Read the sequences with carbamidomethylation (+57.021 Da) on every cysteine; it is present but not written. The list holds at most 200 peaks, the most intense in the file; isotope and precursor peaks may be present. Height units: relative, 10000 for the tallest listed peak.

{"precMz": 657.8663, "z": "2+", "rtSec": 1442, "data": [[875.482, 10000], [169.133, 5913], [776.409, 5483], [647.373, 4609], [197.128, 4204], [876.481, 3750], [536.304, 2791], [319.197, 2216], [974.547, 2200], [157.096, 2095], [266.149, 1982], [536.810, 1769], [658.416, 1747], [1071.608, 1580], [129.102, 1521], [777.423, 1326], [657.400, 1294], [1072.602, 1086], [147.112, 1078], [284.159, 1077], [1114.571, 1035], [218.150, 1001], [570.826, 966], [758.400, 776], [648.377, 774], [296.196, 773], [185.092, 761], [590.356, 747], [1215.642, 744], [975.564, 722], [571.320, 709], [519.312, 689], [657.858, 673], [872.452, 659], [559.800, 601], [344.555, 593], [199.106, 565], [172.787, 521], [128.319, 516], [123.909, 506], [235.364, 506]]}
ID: VGSPVVEGATVTAK
Posterior probability: 0.99
PTMs: none
Chemical formula: C57H99N15O20
Precursor mass error: -0.8 ppm
Explained intensity: 84%
Cleavages seen: 12 of 13
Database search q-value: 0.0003
Observed mass: 1313.718 Da
Order not shown by the fragments: T10-V11
Fragment annotation: 129.102 (a2), 147.112 (y1), 157.096 (b2), 169.133 (int PV-CO), 185.092 (int SP), 197.128 (int PV), 218.150 (y2), 266.149 (int SPV-H2O), 284.159 (int SPV), 296.196 (int PVV), 319.197 (y3), 519.312 (y5), 536.304 (y11²⁺), 536.810 (y11²⁺ 13C), 570.826 (y12-H2O²⁺), 571.320 (y12-NH3²⁺), 590.356 (y6), 647.373 (y7), 648.377 (y7 13C), 758.400 (y8-H2O), 776.409 (y8), 875.482 (y9), 876.481 (y9 13C), 974.547 (y10), 1071.608 (y11), 1072.602 (y11 13C), 1215.642 (y13)

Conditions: Enzyme: trypsin. Precursors were fragmented using HCD; instrument: Q Exactive HF.